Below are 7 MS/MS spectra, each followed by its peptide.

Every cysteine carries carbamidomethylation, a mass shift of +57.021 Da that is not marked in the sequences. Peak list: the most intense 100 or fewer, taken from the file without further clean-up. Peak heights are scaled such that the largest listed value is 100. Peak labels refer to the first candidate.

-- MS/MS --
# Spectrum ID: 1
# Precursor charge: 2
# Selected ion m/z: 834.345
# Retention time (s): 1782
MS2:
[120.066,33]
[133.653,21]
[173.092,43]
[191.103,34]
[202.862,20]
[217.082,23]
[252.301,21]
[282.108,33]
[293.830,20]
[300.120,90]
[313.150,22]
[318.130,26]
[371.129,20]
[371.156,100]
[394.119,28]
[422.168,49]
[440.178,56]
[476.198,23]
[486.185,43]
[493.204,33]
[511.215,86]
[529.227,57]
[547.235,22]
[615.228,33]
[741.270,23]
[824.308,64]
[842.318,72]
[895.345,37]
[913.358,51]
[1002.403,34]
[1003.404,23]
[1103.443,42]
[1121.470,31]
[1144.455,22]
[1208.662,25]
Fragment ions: y(1) +T at 120.07, y(2) +A at 191.10, y(12) at 1121.47, b(2) +DT at 217.08, b(3) +T at 318.13, b(5) +AS at 476.20, b(6) +A at 547.24, y(2)-18 at 173.09, y(12)-18 at 1103.44, b(3)-18 at 300.12, b(4)-18 at 371.16, b(6)-18 at 529.23, int PASDD at 486.19, int PASDDE at 615.23
ID: DTTASAPASDDEGSTAAT [90%]
Measured neutral mass: 1666.675 Da

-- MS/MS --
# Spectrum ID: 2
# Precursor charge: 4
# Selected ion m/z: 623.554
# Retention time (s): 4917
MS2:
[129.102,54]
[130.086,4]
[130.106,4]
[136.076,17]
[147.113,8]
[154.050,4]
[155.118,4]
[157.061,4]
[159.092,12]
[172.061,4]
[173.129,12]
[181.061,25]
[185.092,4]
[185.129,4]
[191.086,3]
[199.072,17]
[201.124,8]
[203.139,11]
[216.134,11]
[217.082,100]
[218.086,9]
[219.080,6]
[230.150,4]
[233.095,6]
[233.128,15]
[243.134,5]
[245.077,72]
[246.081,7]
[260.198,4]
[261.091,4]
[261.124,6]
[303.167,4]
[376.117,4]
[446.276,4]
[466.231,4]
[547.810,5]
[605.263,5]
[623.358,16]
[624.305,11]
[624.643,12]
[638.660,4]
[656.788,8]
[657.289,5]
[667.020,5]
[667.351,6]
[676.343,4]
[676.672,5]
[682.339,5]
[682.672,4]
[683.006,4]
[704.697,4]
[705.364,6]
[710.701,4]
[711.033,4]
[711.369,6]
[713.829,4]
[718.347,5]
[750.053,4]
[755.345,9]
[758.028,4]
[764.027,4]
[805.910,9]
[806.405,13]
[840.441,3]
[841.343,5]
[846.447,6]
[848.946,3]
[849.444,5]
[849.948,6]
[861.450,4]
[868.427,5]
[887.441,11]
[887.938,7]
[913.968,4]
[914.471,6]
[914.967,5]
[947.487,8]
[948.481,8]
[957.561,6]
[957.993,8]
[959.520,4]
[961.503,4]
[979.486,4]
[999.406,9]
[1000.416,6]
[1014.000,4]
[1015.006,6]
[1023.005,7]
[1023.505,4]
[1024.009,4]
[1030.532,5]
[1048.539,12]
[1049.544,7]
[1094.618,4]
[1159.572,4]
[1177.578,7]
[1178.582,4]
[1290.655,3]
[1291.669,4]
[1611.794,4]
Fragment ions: y(2) +IA at 203.14, b(2) +DE at 245.08, b(3) +M at 376.12, b(7) at 841.34, b(9) +SA at 999.41, y(2)-18 at 185.13, a(2) at 217.08, int SSK at 303.17, int SSKY at 466.23, immonium Y at 136.08, a(2) isotope at 218.09, b(2) isotope at 246.08, b(9) isotope at 1000.42
ID: DEMSSKYSALETTKIKEMESIA [90%]
Measured neutral mass: 2490.187 Da

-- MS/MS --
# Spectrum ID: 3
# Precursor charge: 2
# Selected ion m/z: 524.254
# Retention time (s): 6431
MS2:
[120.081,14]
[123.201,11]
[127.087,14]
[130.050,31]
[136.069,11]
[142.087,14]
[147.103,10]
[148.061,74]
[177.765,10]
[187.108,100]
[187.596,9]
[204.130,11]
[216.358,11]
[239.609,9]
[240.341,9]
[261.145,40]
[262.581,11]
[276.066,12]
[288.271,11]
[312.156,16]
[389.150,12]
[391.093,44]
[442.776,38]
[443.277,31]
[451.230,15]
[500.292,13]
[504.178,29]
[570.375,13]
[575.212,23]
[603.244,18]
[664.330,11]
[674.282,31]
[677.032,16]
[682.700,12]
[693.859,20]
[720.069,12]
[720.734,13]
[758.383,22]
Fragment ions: y(1) +E at 148.06, y(2) +L at 261.15, b(2) +DC at 276.07, b(3) +D at 391.09, b(4) +L at 504.18, b(5) +V at 603.24, b(6) +A at 674.28, y(1)-18 at 130.05, int CDL at 389.15
ID: DCDLVALLE [99%]
Measured neutral mass: 1046.493 Da

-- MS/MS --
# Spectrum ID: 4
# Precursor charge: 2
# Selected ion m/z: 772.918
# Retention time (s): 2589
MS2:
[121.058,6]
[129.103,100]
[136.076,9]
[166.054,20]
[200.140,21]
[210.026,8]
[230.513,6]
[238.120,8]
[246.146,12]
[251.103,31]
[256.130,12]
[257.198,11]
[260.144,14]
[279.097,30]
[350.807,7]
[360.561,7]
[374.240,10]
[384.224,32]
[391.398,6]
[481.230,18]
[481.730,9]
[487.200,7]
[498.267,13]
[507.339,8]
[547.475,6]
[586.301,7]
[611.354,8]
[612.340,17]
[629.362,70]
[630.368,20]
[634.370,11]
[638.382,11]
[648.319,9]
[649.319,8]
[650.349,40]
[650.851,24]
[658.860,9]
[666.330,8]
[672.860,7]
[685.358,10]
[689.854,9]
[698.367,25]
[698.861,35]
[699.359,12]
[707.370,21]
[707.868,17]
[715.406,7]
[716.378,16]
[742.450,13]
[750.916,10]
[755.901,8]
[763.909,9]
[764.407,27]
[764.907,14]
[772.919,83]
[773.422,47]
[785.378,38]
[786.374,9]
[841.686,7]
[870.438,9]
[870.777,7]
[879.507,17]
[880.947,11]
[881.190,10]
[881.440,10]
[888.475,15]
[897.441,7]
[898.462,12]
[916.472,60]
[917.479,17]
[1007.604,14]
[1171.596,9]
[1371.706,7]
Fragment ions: y(2) +NL at 246.15, y(3) +K at 374.24, y(6) +PSA at 629.36, y(7) +I at 742.45, y(8) +H at 879.51, y(9) +K at 1007.60, y(12)^2 +YMK at 715.41, b(2) +DY at 279.10, b(5) +MKK at 666.33, b(7) +HI at 916.47, b(10) +PSA at 1171.60, b(10)^2 at 586.30, b(11)^2 +K at 650.35, b(12)^2 +N at 707.37, y(6)-18 at 611.35, y(6)-17 at 612.34, b(5)-18 at 648.32, b(6)-18 at 785.38, b(7)-18 at 898.46, b(12)-18^2 at 698.37, b(12)-17^2 at 698.86, a(2) at 251.10, a(7) at 888.48, precursor-18^2 at 763.91, precursor-17^2 at 764.41, precursor^2 at 772.92, int AK at 200.14, int PSA-18 at 238.12, int PSA at 256.13, int KK at 257.20, int MK at 260.14, int PSAK at 384.22, int PSAKN at 498.27, int KKHI at 507.34, immonium Y at 136.08, y(6) isotope at 630.37, b(5)-18 isotope at 649.32, b(11)^2 isotope at 650.85, b(12)-17^2 isotope at 699.36, b(12)^2 isotope at 707.87, precursor-17^2 isotope at 764.91, precursor^2 isotope at 773.42, b(7) isotope at 917.48
ID: DYMKKHIPSAKNL [99%]
Measured neutral mass: 1543.821 Da

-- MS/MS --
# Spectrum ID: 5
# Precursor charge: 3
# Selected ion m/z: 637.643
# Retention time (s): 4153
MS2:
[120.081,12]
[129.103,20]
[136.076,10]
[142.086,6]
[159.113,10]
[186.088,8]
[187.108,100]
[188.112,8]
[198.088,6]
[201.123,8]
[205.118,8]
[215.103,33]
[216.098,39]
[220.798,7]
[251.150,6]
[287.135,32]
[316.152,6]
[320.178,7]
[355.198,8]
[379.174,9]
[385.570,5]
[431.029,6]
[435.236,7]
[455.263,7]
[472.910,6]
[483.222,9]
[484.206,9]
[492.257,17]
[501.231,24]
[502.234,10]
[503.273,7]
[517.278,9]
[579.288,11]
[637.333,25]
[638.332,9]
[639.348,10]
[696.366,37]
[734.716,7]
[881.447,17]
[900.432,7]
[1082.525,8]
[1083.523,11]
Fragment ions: y(2) +SV at 205.12, y(4) +HL at 455.26, y(6) +PS at 639.35, y(6)^2 at 320.18, y(7) +G at 696.37, y(9) +GQ at 881.45, y(11) +SN at 1082.53, b(2) +DV at 215.10, b(3) +T at 316.15, b(5) +NA at 501.23, b(5)-18 at 483.22, b(5)-17 at 484.21, a(2) at 187.11, int NA at 186.09, int TN-18 at 198.09, int VT at 201.12, int TN at 216.10, int HL at 251.15, int TNA at 287.14, int GPSH at 379.17, int PSHL at 435.24, a(2) isotope at 188.11, b(5) isotope at 502.23, y(11) isotope at 1083.52
ID: DVTNALSQSNGQGPSHLSV [99%]
Measured neutral mass: 1909.907 Da

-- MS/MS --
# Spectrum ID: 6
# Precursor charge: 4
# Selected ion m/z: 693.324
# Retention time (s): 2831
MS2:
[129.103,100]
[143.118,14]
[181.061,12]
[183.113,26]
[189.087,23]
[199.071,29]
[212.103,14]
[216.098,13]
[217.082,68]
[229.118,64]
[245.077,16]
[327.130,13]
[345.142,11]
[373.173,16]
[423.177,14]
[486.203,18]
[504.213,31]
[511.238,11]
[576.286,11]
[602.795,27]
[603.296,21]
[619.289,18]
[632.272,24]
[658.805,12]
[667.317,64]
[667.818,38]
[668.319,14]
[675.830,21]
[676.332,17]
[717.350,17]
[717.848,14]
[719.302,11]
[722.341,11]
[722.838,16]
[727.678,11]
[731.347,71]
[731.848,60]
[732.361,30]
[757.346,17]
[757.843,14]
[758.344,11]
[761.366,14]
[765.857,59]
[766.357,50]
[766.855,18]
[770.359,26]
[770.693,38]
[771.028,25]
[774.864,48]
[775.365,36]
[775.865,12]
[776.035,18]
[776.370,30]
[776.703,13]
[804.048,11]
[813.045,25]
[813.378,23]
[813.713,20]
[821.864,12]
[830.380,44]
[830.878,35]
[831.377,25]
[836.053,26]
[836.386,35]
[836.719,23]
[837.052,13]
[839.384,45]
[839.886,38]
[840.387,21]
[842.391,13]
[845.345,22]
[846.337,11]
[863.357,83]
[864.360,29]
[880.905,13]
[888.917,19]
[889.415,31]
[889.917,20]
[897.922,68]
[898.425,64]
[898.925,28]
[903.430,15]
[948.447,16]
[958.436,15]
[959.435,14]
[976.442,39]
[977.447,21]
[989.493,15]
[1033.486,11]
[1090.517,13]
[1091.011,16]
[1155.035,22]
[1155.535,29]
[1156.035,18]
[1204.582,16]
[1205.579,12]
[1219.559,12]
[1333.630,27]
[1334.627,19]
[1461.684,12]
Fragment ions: y(10) at 1219.56, y(16)^2 at 897.92, b(2) +DE at 245.08, b(3) +K at 373.17, b(4) +M at 504.21, b(5) +Q at 632.27, b(6) +S at 719.30, b(8) +SG at 863.36, b(9) +I at 976.44, b(20)^2 at 1090.52, b(21)^2 +E at 1155.04, b(21)^3 at 770.36, b(22)^3 +Q at 813.05, y(2)-18 at 229.12, y(16)-18^2 at 888.92, y(16)-17^2 at 889.42, b(4)-18 at 486.20, b(8)-18 at 845.35, b(8)-17 at 846.34, b(8)-18^2 at 423.18, b(9)-18 at 958.44, a(2) at 217.08, a(9) at 948.45, int QES-18 at 327.13, int QES at 345.14, int PNGGHI at 576.29, b(21)^3 isotope at 770.69, b(21)^3 2nd isotope at 771.03, b(22)^3 isotope at 813.38, b(22)^3 2nd isotope at 813.71, b(8) isotope at 864.36, y(16)-17^2 isotope at 889.92, y(16)^2 isotope at 898.43, y(16)^2 2nd isotope at 898.93, b(9)-18 isotope at 959.44, b(9) isotope at 977.45, b(20)^2 isotope at 1091.01, b(21)^2 isotope at 1155.54, b(21)^2 2nd isotope at 1156.04
ID: DEKMQSSGIPNGGHIRQESQEQSEV [99%]
Measured neutral mass: 2769.267 Da

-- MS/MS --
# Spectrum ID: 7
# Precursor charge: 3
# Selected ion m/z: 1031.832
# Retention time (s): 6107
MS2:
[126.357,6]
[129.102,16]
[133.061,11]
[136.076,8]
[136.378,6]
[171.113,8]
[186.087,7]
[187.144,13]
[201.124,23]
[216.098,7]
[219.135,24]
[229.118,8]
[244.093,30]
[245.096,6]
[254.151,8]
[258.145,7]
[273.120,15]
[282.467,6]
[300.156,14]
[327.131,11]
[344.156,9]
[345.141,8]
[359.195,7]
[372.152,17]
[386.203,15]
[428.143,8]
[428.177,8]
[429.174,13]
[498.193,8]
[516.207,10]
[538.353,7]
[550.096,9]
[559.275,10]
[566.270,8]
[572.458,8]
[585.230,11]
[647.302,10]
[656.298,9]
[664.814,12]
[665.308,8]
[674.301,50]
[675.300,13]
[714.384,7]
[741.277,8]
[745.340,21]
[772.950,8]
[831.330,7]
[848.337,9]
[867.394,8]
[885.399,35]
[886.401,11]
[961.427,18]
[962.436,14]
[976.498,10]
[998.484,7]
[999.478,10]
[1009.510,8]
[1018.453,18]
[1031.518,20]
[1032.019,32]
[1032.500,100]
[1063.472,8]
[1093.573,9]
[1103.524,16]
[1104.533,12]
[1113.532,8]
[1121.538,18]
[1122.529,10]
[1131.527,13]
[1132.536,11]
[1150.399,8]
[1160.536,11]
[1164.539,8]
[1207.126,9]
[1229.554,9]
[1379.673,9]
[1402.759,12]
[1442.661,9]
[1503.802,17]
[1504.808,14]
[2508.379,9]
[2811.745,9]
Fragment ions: y(2) +LS at 219.14, y(12) at 1121.54, b(2) +DQ at 244.09, b(3) +Q at 372.15, b(4) +G at 429.17, b(5) +S at 516.21, b(9) at 848.34, b(10) +L at 961.43, b(11) +G at 1018.45, b(12) +L at 1131.53, y(2)-18 at 201.12, y(4)-18 at 359.20, y(12)-18 at 1103.52, b(5)-18 at 498.19, b(6)-18 at 585.23, b(12)-18 at 1113.53, b(15)-17 at 1442.66, a(2) at 216.10, a(3) at 344.16, int SLG at 258.15, int QGS at 273.12, int LDA at 300.16, int DAGT at 345.14, int GLQS at 386.20, int PSSSSL at 559.28, b(2) isotope at 245.10, b(10) isotope at 962.44, y(12)-18 isotope at 1104.53, b(12) isotope at 1132.54
ID: DQQGSSSSALGLQSLGLSGQAPSSSSLDAGTLS [90%]
Measured neutral mass: 3092.474 Da

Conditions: The digesting enzyme was Asp-N. Acquired on Orbitrap Exploris 480 with HCD.